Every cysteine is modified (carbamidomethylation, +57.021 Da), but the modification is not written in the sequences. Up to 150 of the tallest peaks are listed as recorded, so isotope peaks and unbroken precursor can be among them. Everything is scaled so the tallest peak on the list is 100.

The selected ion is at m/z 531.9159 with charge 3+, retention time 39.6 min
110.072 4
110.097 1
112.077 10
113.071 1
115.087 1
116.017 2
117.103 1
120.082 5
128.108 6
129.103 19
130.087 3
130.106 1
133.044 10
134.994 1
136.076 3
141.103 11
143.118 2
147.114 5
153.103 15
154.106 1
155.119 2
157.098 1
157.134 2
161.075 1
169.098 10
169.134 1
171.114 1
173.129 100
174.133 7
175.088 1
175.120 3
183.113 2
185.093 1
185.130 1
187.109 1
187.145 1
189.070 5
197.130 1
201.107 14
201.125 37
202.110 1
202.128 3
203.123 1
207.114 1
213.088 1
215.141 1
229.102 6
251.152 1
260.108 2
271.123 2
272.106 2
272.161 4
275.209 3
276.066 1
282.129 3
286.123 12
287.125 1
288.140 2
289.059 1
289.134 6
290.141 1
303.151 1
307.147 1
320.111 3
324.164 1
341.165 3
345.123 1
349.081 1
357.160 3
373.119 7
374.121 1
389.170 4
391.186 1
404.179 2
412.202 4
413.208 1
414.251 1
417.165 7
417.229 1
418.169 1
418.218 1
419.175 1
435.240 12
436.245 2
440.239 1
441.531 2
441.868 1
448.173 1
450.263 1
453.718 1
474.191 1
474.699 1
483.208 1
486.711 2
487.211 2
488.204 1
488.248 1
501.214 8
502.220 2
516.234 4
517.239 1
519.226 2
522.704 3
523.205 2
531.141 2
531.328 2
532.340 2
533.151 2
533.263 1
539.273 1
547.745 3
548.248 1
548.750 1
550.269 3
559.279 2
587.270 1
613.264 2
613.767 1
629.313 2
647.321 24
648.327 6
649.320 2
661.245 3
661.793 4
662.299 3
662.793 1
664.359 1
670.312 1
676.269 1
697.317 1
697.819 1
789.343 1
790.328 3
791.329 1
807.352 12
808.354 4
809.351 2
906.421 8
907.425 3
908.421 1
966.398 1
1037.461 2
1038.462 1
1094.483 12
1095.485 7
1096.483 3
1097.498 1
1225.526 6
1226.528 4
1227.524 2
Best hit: TVAPMGMVCPDCKK
Match confidence: 99%
Theoretical neutral mass: 1592.7183 Da
Precursor mass error: +4.7 ppm
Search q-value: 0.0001
Order not fixed by the main ion series: T1-V2
Peak annotations: 173.13 = a2, 201.13 = b2, 647.32 = y5, 129.10 = y1-H2O, 201.11 = int(PM-CO), 286.12 = int(PMG), 435.24 = y3, 1094.48 = y9, 807.35 = y6, 141.10 = int(AP-CO), 133.04 = C(cam) immonium, 169.10 = int(AP), 906.42 = y7, 501.21 = int(PDCK), 417.17 = int(PMGM), 373.12 = int(CPD), 1095.49 = y9 isotope, 174.13 = a2 isotope, 648.33 = y5 isotope, 1225.53 = y10, 229.10 = int(PM), 289.13 = int(CK), 147.11 = y1, 189.07 = int(MG), 516.23 = int(PMGMV), 808.35 = y6 isotope, 661.79 = y11++, 1226.53 = y10 isotope, 272.16 = b3, 1096.48 = y9 2nd isotope, 130.09 = y1-NH3, 357.16 = int(VCP), 202.13 = b2 isotope, 547.75 = y9++, 907.43 = y7 isotope, 662.30 = y11++ isotope, 320.11 = int(MGM), 550.27 = y4, 790.33 = y6-NH3, 275.21 = y2, 613.26 = y10++, 1037.46 = y8, 436.25 = y3 isotope, 260.11 = int(VC), 1227.52 = y10 2nd isotope, 288.14 = int(GMV), 183.11 = b2-H2O, 404.18 = y6++, 502.22 = int(PDCK) isotope, 441.53 = y11+++, 629.31 = y5-H2O, 533.15 = int(CPDC), 809.35 = y6 2nd isotope, 143.12 = int(VA-CO), 324.16 = y5++, 791.33 = y6-NH3 isotope, 213.09 = int(PD), 789.34 = y6-H2O, 517.24 = int(PMGMV) isotope, 276.07 = int(DC), 1038.46 = y8 isotope, 488.20 = int(MVCP), 548.25 = y9++ isotope, 697.32 = y12++, 287.13 = int(PMG) isotope, 418.17 = int(PMGM) isotope, 908.42 = y7 2nd isotope, 161.08 = int(MG-CO), 374.12 = int(CPD) isotope, 613.77 = y10++ isotope, 417.23 = y3-H2O, 202.11 = int(PM-CO) isotope, 676.27 = int(PMGMVC), 130.11 = y1-H2O isotope, 453.72 = y7++, 697.82 = y12++ isotope, 448.17 = int(GMVC), 418.22 = y3-NH3, 441.87 = y11+++ isotope, 171.11 = int(VA), 539.27 = b6-H2O, 670.31 = b7-H2O, 185.09 = int(PD-CO), 548.75 = y9++ 2nd isotope

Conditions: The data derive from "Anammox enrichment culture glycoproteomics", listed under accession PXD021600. The study's record names Candidatus Kuenenia stuttgartensis and Candidatus Brocadia sapporoensis. Sample conditions: material: enrichment culture biomass. Proteins were cut into peptides with trypsin. For these measurements the instrument was Q Exactive and fragmentation was done by HCD.